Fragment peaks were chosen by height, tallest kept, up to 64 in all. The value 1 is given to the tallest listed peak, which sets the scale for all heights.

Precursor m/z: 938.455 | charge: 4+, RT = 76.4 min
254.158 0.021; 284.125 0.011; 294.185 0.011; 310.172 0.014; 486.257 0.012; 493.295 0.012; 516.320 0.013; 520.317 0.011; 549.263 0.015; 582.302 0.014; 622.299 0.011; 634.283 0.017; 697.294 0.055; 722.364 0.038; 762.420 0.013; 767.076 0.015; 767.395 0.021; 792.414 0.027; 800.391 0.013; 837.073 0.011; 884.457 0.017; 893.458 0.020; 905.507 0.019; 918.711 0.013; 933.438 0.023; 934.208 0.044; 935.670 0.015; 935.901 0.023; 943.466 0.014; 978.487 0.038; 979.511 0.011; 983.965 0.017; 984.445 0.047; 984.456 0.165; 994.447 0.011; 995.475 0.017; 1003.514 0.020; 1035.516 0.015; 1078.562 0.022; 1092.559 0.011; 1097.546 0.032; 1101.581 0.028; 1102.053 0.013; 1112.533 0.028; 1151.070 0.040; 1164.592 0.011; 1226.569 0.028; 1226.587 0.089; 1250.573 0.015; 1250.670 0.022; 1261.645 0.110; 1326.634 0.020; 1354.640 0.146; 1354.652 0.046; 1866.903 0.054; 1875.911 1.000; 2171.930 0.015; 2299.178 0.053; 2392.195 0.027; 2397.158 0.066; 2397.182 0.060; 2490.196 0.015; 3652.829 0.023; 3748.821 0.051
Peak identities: 516.320 is y4 | 792.414 is y6 | 978.487 is y8 | 1164.592 is y10 | 1261.645 is y11 | 933.438 is y16++ | 983.965 is y17++ | 2397.158 is y21 | 254.158 is b2 | 493.295 is b5 | 722.364 is b8 | 984.456 is b10 | 1097.546 is b11 | 549.263 is b11++ | 1226.587 is b12 | 1354.640 is b13 | 943.466 is b18++ | 1035.516 is b20++ | 2490.196 is b23 | 884.457 is y16-H3PO4++ | 1003.514 is y18-H3PO4++ | 1101.581 is y20-H3PO4++ | 2299.178 is y21-H3PO4 | 2392.195 is b23-H3PO4 | 934.208 is precursor-NH3++++ | 1875.911 is precursor++
Peptide candidates:
* PRPAAGGDFDIEQPPVHTPSPRS[Phospho]PSVGEFELVER: 0.75
* PRPAAGGDFDIEQPPVHTPS[Phospho]PRSPSVGEFELVER: 0.25
Same sequence; the site is what is uncertain.
Neutral mass: 3749.791 Da

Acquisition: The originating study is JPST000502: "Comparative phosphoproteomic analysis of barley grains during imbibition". Sample conditions: organism: Hordeum vulgare; strain: Golden Promise; material: embryo; extract: phosphopeptide enrichment (HAMMOC, titania). Digestion enzyme: trypsin. Instrument | TripleTOF 5600.